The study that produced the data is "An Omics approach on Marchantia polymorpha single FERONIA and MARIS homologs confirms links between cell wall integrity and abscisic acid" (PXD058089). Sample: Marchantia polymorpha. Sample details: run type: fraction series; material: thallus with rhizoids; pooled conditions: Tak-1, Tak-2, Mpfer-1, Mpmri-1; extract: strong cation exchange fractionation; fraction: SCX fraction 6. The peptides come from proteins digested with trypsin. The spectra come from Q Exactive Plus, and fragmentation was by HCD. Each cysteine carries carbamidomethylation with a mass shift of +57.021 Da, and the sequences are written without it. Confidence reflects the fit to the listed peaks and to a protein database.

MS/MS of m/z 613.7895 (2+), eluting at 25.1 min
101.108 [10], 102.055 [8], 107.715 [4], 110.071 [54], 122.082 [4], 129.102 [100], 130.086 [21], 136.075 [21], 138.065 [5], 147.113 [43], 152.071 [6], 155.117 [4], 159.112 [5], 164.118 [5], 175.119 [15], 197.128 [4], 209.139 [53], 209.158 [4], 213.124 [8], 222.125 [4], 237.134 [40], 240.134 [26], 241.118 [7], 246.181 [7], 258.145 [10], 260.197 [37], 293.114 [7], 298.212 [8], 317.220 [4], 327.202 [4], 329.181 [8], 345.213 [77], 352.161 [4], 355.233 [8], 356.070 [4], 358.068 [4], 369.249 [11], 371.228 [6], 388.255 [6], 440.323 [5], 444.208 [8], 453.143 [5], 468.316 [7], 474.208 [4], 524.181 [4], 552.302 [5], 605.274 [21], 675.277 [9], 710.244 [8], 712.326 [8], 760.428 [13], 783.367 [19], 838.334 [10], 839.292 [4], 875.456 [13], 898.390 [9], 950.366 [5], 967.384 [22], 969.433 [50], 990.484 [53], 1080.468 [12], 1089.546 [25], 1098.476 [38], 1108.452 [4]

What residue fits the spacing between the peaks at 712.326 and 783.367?
The gap amounts to 71.041; the matching residue is alanine (A) at residue mass 71.037.

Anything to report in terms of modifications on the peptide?
Negative.

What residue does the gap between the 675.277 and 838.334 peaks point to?
The residue mass of tyrosine (Y) is 163.063, which matches the gap of 163.057.

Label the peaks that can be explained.
147.113 is y1 +K; 260.197 is y2 +I; 552.302 is y4 +YE; 712.326 is y5 +C; 783.367 is y6 +A; 898.390 is y7 +D; 969.433 is y8 +A; 1098.476 is y9 +E; 258.145 is b2 +KE; 329.181 is b3 +A; 444.208 is b4 +D; 675.277 is b6 +AC; 838.334 is b7 +Y; 967.384 is b8 +E; 1080.468 is b9 +I; 129.102 is y1-H2O; 130.086 is y1-NH3; 371.228 is y3-H2O; 240.134 is b2-H2O; 241.118 is b2-NH3; 101.108 is a1; 605.274 is parent-NH3²⁺; 453.143 is int(CYE); 524.181 is int(ACYE); 102.055 is immonium E; 136.075 is immonium Y

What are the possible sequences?
KEADACYEIK [99%]

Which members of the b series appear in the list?
b2, b3, b4, b6, b7, b8 and b9.